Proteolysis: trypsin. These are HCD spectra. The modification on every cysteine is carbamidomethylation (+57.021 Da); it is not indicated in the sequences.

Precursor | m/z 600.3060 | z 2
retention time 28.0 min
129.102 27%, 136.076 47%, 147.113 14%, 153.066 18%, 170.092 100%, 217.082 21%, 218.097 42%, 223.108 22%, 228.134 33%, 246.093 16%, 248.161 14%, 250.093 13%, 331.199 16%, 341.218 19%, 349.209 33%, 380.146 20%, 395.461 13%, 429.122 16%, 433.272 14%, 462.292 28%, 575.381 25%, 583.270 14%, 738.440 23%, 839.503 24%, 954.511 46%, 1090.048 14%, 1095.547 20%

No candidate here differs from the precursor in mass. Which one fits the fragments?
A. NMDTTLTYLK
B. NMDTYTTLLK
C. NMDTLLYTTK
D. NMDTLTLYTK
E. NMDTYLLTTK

E, NMDTYLLTTK.

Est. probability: 99%
Peak annotations:
147.11,y(1)
248.16,y(2)
349.21,y(3)
462.29,y(4)
575.38,y(5)
738.44,y(6)
839.50,y(7)
954.51,y(8)
246.09,b(2)
129.10,y(1)-H2O
331.20,y(3)-H2O
218.10,a(2)
217.08,internal DT
380.15,internal DTY
136.08,Imm-Y